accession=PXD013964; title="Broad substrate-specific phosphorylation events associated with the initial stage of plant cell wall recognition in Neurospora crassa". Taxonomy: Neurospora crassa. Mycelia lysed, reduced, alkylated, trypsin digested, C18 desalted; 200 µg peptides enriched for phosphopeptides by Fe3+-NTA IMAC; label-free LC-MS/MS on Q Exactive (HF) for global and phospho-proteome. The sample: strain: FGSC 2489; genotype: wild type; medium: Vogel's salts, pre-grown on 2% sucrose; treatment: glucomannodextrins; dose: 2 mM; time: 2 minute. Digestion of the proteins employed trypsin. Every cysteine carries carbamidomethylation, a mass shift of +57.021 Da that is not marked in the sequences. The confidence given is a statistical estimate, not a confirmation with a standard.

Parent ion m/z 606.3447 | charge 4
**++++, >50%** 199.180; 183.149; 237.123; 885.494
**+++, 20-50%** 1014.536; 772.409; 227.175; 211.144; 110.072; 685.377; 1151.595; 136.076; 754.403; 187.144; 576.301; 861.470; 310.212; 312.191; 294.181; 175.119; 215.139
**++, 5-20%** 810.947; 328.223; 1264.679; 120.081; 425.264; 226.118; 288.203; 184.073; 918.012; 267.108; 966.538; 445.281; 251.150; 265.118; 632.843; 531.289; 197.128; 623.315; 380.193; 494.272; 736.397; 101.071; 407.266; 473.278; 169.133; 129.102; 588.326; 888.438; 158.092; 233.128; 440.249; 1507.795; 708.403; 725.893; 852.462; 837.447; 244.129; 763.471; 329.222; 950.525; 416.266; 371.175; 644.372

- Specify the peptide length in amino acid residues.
  Residues: 21.

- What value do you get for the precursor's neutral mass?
  2421.350 Da, obtained as 4 × (m/z − 1.00728).

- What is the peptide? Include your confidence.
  {"LLTYPLTIGSVLHELSPYHIR": 0.99}

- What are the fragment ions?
  199.180 [a2] | 183.149 [PL-CO internal] | 237.123 [TY-CO internal] | 885.494 [y7] | 1014.536 [y8] | 772.409 [y6] | 227.175 [b2] | 211.144 [PL internal] | 110.072 [imm(H)] | 685.377 [y5] | 1151.595 [y9] | 136.076 [imm(Y)] | 754.403 [y13 2+] | 187.144 [LT-CO internal] | 576.301 [y9 2+] | 861.470 [y15 2+] | 310.212 [b3-H2O] | 312.191 [PLT internal] | 294.181 [PLT-H2O internal] | 175.119 [y1] | 215.139 [LT internal] | 810.947 [y14 2+] | 328.223 [b3] | 1264.679 [y10] | 425.264 [y3] | 226.118 [GSV-H2O internal] | 288.203 [y2] | 918.012 [b17 2+] | 267.108 [HE internal] | 966.538 [y17 2+] | 251.150 [LH internal] | 265.118 [TY internal] | 632.843 [y10 2+] | 197.128 [LT-H2O internal] | 380.193 [LHE internal] | 473.278 [b4-H2O] | 588.326 [y4] | 158.092 [y1-NH3] | 1507.795 [y13] | 725.893 [y12 2+] | 852.462 [y15-H2O 2+] | 244.129 [GSV internal]

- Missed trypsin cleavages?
  None.